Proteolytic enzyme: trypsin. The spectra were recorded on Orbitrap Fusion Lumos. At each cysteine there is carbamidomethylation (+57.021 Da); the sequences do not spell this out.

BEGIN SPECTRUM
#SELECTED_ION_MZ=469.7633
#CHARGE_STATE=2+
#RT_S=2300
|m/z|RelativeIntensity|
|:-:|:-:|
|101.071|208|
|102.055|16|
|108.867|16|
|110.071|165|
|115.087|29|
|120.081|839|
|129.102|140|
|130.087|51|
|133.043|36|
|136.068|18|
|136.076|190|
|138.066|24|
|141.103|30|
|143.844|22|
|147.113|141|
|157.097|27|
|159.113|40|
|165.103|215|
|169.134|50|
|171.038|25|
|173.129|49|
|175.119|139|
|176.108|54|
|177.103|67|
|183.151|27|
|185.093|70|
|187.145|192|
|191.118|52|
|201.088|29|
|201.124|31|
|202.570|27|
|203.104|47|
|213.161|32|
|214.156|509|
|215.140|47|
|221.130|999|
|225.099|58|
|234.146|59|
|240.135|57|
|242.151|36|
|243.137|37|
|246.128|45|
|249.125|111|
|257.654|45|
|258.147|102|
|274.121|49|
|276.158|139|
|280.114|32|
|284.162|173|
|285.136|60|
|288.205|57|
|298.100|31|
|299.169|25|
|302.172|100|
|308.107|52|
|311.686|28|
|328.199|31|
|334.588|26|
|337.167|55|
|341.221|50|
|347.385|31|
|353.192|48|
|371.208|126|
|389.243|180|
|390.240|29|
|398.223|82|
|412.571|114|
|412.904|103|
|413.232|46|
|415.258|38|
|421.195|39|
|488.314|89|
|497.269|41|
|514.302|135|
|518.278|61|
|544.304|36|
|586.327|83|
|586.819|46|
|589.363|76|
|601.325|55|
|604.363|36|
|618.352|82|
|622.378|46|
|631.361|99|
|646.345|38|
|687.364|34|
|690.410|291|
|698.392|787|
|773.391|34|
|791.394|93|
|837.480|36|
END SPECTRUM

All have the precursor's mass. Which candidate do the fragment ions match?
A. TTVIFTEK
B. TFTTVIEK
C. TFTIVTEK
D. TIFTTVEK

B

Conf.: 99%
Fragment matches:
102.06,immonium E
120.08,immonium F
129.10,y1-H2O
130.09,y1-NH3
147.11,y1
221.13,a2
249.13,b2
258.15,y2-H2O
276.16,y2
284.16,TTV-H2O internal
302.17,TTV internal
389.24,y3
415.26,TTVI internal
488.31,y4
589.36,y5
690.41,y6
837.48,y7